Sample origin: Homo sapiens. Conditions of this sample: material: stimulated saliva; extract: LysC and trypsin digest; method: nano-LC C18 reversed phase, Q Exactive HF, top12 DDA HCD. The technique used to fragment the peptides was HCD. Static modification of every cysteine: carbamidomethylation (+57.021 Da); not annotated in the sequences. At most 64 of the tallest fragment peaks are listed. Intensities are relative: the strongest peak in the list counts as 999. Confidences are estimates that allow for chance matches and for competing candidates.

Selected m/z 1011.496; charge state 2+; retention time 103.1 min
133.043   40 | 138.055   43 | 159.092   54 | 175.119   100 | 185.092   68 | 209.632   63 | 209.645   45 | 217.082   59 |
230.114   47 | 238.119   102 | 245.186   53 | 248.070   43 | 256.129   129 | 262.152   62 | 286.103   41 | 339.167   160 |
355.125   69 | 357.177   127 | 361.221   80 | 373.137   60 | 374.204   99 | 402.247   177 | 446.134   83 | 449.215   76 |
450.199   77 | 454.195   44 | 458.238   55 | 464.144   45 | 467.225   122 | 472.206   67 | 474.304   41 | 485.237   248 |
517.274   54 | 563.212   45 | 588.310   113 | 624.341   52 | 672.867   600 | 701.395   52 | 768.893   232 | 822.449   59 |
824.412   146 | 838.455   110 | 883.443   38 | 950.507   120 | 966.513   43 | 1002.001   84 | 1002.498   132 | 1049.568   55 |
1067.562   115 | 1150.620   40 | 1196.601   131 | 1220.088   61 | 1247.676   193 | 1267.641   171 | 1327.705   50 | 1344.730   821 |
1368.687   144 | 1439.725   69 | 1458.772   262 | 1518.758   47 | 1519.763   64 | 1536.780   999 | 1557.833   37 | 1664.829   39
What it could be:
1. PSATQPATAETQHIADQVR via the M+1 peak - good
PTMs: none
Molecular formula: C84H137N27O31
Calculated monoisotopic mass: 2019.9974 Da
Bonds covered: 16 of 18
Protein match: Cystatin-B (CSTB, P04080)
Protein positions: 6-24
Taxon: Homo sapiens
Order taken from the database: P1-S2, Q17-V18
Fragment matches:
175.119  y1
402.247  y3
517.274  y4
588.310  y5
701.395  y6
838.455  y7
966.513  y8
1067.562  y9
1196.601  y10
1267.641  y11
1368.687  y12
1439.725  y13
1536.780  y14
768.893  y14++
1664.829  y15
883.443  y16++
185.092  b2
256.129  b3
357.177  b4
485.237  b5
1518.758  y14-H2O
1519.763  y14-NH3
824.412  y15-NH3++
238.119  b3-H2O
339.167  b4-H2O
467.225  b5-H2O
1002.001  precursor-H2O++
1002.498  precursor-NH3++
230.114  int. TQ